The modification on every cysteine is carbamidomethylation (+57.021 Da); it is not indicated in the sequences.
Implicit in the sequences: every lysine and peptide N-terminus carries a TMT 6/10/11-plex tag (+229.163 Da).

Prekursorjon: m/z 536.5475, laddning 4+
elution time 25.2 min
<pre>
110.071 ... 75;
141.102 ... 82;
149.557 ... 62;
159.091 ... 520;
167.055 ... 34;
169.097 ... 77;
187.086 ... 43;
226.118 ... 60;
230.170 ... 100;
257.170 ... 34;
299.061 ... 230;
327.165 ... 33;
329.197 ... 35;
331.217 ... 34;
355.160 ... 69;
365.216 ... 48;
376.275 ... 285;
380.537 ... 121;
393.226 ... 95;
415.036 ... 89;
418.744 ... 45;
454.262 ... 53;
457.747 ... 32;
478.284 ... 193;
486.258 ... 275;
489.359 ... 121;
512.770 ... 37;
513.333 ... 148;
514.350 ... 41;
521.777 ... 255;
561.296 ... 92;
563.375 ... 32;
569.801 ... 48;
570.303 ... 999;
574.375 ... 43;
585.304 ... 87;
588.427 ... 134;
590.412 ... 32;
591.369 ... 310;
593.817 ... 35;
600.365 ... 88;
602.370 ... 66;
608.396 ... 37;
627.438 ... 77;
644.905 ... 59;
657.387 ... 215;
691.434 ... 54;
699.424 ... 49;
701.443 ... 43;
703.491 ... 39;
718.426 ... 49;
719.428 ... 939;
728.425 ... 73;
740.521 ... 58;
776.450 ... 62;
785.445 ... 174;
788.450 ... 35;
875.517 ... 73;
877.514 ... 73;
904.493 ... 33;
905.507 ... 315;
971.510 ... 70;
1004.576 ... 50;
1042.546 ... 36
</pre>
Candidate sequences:
- TFIQWVPAGEGAGSHK | 0.99
Formula: C93[13C]8H153N23[15N]2O26
Monoisotopic mass: 2142.1628 Da
Bonds covered: 15 of 15
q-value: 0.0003
Source protein: glutamine--tRNA ligase (CTHT_0030930, G0S470)
Taxon: Chaetomium thermophilum
Order taken from the database: none
Annotation:
110.071,Imm-H
141.102,internal PA-CO
159.091,Imm-W
169.097,internal PA
226.118,internal PAG
230.170,cleaved tag
257.170,y2 2+
329.197,y4 2+
331.217,b1
355.160,internal PAGE
376.275,y1
380.537,y10 3+
393.226,y6 2+
457.747,y7 2+
478.284,b2
486.258,y8 2+
512.770,y9-H2O 2+
513.333,y2
521.777,y9 2+
561.296,y10-H2O 2+
563.375,a3
570.303,y10 2+
591.369,b3
600.365,y3
657.387,y4
691.434,a4
719.428,b4
728.425,y5
785.445,y6
877.514,a5
905.507,b5
971.510,y8
1004.576,b6
1042.546,y9

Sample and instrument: Organism: Thermochaetoides thermophila. Recorded for this sample: strain: CGMCC 3.17990; material: mycelium; medium: CCM medium; time: 3 days growth; temperature: 30, 50 and 55 °C mixed in one TMT set; fraction: 18. Cleaved with trypsin. These are HCD spectra acquired on Q Exactive Plus.